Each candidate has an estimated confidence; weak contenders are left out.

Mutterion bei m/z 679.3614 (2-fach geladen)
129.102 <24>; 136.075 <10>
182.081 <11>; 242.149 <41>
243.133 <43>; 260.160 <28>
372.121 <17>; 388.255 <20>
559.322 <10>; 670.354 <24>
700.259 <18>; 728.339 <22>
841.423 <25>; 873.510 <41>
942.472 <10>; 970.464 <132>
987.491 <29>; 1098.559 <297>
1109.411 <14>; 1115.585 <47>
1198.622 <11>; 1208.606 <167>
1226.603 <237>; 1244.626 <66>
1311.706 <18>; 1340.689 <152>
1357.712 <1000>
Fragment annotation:
242.149 y2-H2O
243.133 y2-NH3
260.160 y2
372.121 b3
388.255 y3
559.322 y9++
670.354 precursor-H2O++
728.339 b6
841.423 b7
873.510 y7
942.472 a8
970.464 b8
1098.559 b9
1208.606 b10-H2O
1357.712 precursor
Peptide candidates:
* [Gln->pyro-Glu]-QEMLSRIEKQL	99%
Molecular formula: C58H100N16O19S
Calculated mass: 1356.7071 Da
Bonds covered: 7 of 10
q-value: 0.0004
Protein: DNA replication licensing factor MCM5 (MCM5, P33992)
Protein positions: 669-679
Species: Homo sapiens
Residues whose order the peaks leave open: Q1-E2, S5-R6, Q10-L11

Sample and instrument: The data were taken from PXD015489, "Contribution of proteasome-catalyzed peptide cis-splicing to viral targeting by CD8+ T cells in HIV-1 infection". Taxonomy: Homo sapiens. Experimental condition: strain: C8166; material: T cell line cells; treatment: uninfected; extract: HLA class I-bound peptides (W6/32 immunoprecipitation). Proteolytic digestion was not part of the sample preparation. Source instrument: Orbitrap Fusion Lumos.